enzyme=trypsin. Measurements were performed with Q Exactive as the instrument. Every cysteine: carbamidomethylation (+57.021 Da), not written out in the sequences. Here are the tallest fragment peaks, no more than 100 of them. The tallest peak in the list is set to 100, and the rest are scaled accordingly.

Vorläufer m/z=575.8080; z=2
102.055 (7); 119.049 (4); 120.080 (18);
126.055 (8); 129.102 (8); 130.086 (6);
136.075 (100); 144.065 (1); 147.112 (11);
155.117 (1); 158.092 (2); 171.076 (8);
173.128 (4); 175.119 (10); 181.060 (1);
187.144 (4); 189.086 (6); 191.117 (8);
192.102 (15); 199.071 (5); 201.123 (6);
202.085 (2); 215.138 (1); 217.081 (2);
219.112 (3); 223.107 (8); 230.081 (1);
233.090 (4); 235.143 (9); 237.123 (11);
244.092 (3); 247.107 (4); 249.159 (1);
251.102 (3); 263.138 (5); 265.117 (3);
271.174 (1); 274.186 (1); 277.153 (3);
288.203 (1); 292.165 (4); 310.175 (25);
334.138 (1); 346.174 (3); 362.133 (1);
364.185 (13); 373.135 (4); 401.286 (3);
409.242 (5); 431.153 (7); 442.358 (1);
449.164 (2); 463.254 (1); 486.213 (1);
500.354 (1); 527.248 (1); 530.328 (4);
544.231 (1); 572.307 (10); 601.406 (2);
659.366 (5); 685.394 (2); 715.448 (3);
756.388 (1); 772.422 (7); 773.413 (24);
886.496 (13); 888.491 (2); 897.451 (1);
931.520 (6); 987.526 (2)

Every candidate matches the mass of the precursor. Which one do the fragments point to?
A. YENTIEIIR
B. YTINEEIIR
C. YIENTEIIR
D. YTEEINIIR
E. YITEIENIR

Answer: B (YTINEEIIR).

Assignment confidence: confident
Fragment ions: 102.055 is immonium E; 136.075 is immonium Y; 158.092 is y1-NH3; 175.119 is y1; 187.144 is int TI-CO; 215.138 is int TI; 237.123 is a2; 244.092 is int NE; 247.107 is b2-H2O; 265.117 is b2; 271.174 is y2-NH3; 288.203 is y2; 373.135 is int NEE; 401.286 is y3; 530.328 is y4; 659.366 is y5; 756.388 is y6-NH3; 773.413 is y6; 886.496 is y7